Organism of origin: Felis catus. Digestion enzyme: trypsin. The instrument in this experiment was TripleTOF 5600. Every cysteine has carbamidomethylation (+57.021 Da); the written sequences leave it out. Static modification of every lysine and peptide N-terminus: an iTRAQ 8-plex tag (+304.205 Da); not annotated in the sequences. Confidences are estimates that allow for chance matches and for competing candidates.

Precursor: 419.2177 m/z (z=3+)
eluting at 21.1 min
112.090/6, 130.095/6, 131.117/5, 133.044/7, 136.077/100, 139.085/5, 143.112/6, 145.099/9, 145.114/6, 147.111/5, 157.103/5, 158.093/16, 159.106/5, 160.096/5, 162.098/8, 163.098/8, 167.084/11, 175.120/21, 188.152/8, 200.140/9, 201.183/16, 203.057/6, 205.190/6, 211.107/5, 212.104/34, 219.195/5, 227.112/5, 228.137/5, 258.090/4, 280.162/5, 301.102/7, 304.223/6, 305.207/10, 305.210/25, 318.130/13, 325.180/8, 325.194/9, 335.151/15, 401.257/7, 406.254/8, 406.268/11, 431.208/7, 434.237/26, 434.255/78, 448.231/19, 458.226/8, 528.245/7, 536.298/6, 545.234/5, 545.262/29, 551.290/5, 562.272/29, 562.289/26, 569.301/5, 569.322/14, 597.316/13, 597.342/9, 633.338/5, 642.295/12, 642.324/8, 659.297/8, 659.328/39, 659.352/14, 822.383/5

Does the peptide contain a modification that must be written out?
No.

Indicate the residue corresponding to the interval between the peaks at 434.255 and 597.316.
Difference 163.061, in line with tyrosine (Y) (residue mass 163.063).

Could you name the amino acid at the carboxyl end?
Arginine [R].

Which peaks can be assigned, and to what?
- y1+ +R, 175.120
- y2+ +C, 335.151
- y3+ +L, 448.231
- y4+ +N, 562.272
- y5+ +P, 659.328
- y6+ +Y, 822.383
- b1+ +E, 434.255
- b2+ +Y, 597.316
- y1-NH3+, 158.093
- y3-NH3+, 431.208
- y5-NH3+, 642.295
- a1+, 406.254
- a2+, 569.322
- int. PN, 212.104
- Y immonium, 136.077
- intact tag, 305.210

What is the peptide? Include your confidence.
#1 EYPNLCR	very high

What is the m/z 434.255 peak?
At m/z 434.255: b1+, corresponding to the first residue (E), charge 1+.

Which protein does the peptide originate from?
Lactotransferrin (LTF, A0ABI7ZHK1), residues 184 to 190.